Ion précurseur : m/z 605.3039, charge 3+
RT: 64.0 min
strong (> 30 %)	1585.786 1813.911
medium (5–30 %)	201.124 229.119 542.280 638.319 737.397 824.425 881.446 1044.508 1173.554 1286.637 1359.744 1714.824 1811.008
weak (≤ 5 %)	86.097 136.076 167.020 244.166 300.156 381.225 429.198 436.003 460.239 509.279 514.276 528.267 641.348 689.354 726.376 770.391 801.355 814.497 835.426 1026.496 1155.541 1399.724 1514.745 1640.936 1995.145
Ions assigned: 244.166 is y2; 381.225 is y3; 509.279 is y4; 638.319 is y5; 737.397 is y6; 824.425 is y7; 881.446 is y8; 1044.508 is y9; 1173.554 is y10; 1286.637 is y11; 1399.724 is y12; 1514.745 is y13; 1585.786 is y14; 1714.824 is y15; 229.119 is b2; 300.156 is b3; 528.267 is b5; 641.348 is b6; 770.391 is b7; 1026.496 is y9-H2O; 1155.541 is y10-H2O; 201.124 is a2; 429.198 is int(EADL); 86.097 is imm L/I; 136.076 is imm Y
Putative peptide: VEADLLEYGSVEQHPK
Confidence: firm
Other candidates: -
Molecular formula: C80H124N20O28; Theoretical neutral mass: 1812.8894 Da; Precursor mass error: +0.3 ppm; Explained intensity: 57%; Bond coverage: 14 of 15; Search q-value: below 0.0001; Source protein: Translation initiation factor IF-3 (infC, C3JZN6); Residues: 152-167; Precursor neutral mass: 1812.890 Da; Order not shown by the fragments: P15-K16

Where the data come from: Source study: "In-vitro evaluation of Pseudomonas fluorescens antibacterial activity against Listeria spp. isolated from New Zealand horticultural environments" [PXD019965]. Organism(s): Pseudomonas fluorescens. Experimental condition: material: cells; medium: BHI broth; time: 24 h growth; extract: whole-cell lysate, tryptic digest. The protease used was trypsin. Spectra from TripleTOF 6600.